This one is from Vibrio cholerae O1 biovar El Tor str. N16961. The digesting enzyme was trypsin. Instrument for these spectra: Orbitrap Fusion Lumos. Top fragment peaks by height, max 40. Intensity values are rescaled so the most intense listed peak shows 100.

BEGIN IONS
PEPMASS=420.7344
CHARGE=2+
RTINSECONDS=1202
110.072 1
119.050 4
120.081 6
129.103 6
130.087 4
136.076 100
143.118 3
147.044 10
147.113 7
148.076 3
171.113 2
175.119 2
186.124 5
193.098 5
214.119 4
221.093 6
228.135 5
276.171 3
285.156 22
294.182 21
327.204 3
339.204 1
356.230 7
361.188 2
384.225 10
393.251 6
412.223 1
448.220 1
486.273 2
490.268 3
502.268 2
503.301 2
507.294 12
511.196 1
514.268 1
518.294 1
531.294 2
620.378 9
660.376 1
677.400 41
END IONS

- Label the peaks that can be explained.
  [(147.113, "y1+"), (294.182, "y2+"), (393.251, "y3+"), (507.294, "y4+"), (620.378, "y5+"), (677.400, "y6+"), (339.204, "y6++"), (221.093, "b2+"), (448.220, "b4+"), (129.103, "y1-H2O+"), (130.087, "y1-NH3+"), (276.171, "y2-H2O+"), (490.268, "y4-NH3+"), (660.376, "y6-NH3+"), (193.098, "a2+"), (412.223, "precursor-NH3++"), (143.118, "int(GI-CO)"), (171.113, "int(GI)"), (186.124, "int(NV-CO)"), (214.119, "int(NV)"), (228.135, "int(IN)"), (285.156, "int(GIN)"), (327.204, "int(INV)"), (361.188, "int(NVF)"), (384.225, "int(GINV)"), (120.081, "immonium F"), (136.076, "immonium Y")]

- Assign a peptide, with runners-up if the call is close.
  YGINVFK
Certainty: 0.99